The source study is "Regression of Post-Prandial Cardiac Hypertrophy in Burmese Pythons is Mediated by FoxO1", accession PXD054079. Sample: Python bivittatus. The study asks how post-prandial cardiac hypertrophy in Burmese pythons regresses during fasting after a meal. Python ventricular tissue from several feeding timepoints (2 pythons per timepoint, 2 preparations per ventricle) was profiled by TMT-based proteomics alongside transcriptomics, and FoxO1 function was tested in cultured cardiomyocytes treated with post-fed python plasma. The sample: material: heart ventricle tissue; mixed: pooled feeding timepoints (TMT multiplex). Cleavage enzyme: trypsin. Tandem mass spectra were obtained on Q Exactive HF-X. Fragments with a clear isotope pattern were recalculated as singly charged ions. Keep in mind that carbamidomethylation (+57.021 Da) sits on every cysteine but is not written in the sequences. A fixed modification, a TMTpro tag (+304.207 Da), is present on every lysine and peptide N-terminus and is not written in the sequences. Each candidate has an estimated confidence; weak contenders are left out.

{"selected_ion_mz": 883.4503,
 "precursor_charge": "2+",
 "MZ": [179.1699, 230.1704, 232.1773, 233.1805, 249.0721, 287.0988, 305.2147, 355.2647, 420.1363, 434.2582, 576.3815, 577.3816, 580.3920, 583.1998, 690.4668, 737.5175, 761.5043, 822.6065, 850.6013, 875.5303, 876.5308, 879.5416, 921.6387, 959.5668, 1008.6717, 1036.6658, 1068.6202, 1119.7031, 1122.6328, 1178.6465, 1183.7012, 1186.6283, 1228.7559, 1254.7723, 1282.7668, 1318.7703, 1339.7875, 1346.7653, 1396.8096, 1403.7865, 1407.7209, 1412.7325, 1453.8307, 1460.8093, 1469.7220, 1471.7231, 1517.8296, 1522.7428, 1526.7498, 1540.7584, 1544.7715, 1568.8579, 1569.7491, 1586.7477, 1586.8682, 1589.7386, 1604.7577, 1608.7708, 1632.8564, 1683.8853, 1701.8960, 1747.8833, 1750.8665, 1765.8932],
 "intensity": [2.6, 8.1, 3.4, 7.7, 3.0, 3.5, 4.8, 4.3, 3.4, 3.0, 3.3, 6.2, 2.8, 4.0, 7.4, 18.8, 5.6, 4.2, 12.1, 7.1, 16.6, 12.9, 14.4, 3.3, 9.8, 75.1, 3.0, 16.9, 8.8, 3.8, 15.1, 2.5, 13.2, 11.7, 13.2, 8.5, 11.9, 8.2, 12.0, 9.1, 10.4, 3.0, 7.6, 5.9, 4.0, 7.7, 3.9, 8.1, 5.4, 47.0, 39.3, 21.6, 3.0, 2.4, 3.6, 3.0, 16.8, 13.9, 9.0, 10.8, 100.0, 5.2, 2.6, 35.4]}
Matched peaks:
y2: 249.07
y5: 420.14
y6: 583.20
b1: 737.52
b2: 850.60
b3: 921.64
b4: 1036.67
b5: 1183.70
b6: 1346.77
b7: 1403.79
b8: 1460.81
b9: 1517.83
b10: 1632.86
b5-CH4SO: 1119.70
b6-CH4SO: 1282.77
b7-CH4SO: 1339.79
b8-CH4SO: 1396.81
b9-CH4SO: 1453.83
b10-CH4SO: 1568.86
a2: 822.61
a4: 1008.67
a6: 1318.77
p: 1765.89
internal-GGGD: 287.10
intact tag: 305.21
Peptide call: KLADM(+15.99)YGGGDD (99%)
Elemental formula: C63[13C]14H122N14[15N]4O26S
Monoisotopic mass: 1764.8849 Da
Error: +0.6 ppm
Share of listed intensity explained: 44%
Order not shown by the fragments: none